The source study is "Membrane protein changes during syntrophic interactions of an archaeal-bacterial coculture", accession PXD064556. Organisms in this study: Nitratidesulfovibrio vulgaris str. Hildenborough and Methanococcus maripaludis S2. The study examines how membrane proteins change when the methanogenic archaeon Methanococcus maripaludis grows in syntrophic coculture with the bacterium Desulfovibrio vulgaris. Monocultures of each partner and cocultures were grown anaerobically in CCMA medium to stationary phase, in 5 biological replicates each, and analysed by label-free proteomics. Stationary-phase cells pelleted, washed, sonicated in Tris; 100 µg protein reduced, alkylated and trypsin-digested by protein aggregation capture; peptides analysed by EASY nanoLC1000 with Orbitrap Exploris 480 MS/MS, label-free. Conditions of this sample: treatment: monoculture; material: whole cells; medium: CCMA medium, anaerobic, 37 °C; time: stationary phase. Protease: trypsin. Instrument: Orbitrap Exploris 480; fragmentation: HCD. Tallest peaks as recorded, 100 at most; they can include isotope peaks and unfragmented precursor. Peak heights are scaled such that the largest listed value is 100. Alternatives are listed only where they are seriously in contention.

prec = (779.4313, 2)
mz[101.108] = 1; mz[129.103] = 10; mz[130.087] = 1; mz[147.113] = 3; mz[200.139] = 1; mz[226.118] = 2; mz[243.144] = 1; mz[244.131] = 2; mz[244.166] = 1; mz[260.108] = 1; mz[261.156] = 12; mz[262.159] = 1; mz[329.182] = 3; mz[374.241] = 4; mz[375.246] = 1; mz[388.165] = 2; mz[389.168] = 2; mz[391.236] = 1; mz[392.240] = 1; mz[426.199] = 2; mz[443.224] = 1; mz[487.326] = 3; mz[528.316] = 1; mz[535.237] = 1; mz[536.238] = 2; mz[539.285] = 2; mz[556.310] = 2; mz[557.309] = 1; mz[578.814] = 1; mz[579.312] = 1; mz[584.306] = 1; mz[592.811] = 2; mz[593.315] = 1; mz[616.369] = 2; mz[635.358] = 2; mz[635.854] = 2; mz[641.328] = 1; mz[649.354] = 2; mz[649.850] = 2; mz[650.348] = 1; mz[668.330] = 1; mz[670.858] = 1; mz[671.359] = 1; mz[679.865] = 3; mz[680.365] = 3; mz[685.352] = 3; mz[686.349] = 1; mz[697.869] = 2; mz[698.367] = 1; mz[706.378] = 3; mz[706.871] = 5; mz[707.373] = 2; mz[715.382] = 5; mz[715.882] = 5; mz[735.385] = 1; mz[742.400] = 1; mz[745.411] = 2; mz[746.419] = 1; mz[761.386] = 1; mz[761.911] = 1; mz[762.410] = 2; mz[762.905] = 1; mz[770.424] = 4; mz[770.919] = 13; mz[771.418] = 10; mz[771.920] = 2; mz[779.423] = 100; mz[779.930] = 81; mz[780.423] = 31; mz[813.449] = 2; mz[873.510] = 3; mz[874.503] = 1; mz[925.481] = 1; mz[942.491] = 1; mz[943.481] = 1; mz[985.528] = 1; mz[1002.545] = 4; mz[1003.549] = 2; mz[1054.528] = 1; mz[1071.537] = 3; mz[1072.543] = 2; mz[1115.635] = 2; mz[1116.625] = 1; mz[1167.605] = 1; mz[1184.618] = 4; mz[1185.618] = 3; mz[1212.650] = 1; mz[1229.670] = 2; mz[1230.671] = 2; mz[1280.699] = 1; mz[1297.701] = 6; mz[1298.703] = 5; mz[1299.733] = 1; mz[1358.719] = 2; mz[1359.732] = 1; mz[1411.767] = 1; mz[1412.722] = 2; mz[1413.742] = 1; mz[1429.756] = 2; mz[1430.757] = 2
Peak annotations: 101.108 -> a1, 129.103 -> y1-H2O, 130.087 -> y1-NH3, 147.113 -> y1, 200.139 -> b2, 243.144 -> y2-H2O, 244.131 -> y2-NH3, 261.156 -> y2, 262.159 -> y2+i, 329.182 -> b3, 374.241 -> y3, 375.246 -> y3+i, 426.199 -> b4-NH3, 443.224 -> b4, 487.326 -> y4, 528.316 -> a5, 539.285 -> b5-NH3, 556.310 -> b5, 557.309 -> b5+i, 584.306 -> b10-NH3^2, 592.811 -> b10^2, 593.315 -> b10^2+i, 616.369 -> y5, 649.354 -> b11^2, 649.850 -> b11^2+i, 650.348 -> b11^2+2i, 668.330 -> b6-NH3, 670.858 -> y11-H2O^2, 671.359 -> y11-H2O^2+i, 679.865 -> y11^2, 680.365 -> y11^2+i, 685.352 -> b6, 686.349 -> b6+i, 697.869 -> b12-NH3^2, 698.367 -> b12-NH3^2+i, 706.378 -> b12^2, 706.871 -> y12-NH3^2, 707.373 -> y12-NH3^2+i, 715.382 -> y12^2, 715.882 -> y12^2+i, 745.411 -> y6, 746.419 -> y6+i, 770.424 -> precursor-H2O^2, 770.919 -> precursor-NH3^2, 771.418 -> precursor-NH3^2+i, 771.920 -> precursor-NH3^2+2i, 813.449 -> b7, 873.510 -> y7, 942.491 -> b8, 985.528 -> y8-NH3, 1002.545 -> y8, 1003.549 -> y8+i, 1071.537 -> b9, 1072.543 -> b9+i, 1115.635 -> y9, 1184.618 -> b10, 1185.618 -> b10+i, 1212.650 -> y10-NH3, 1229.670 -> y10, 1230.671 -> y10+i, 1297.701 -> b11, 1298.703 -> b11+i, 1358.719 -> y11, 1359.732 -> y11+i, 1412.722 -> y12-NH3, 1429.756 -> y12, 1430.757 -> y12+i
Candidate peptides: {"KAENLEKEELLNK": 0.99}
Modifications: none | Share of listed intensity explained: 42% | Bonds covered: 12 of 12 | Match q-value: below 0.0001 | Source protein: 2-oxoglutarate oxidoreductase beta subunit (korB, Q6LXN3) | Measured neutral mass: 1556.848 Da | Residues whose order the peaks leave open: none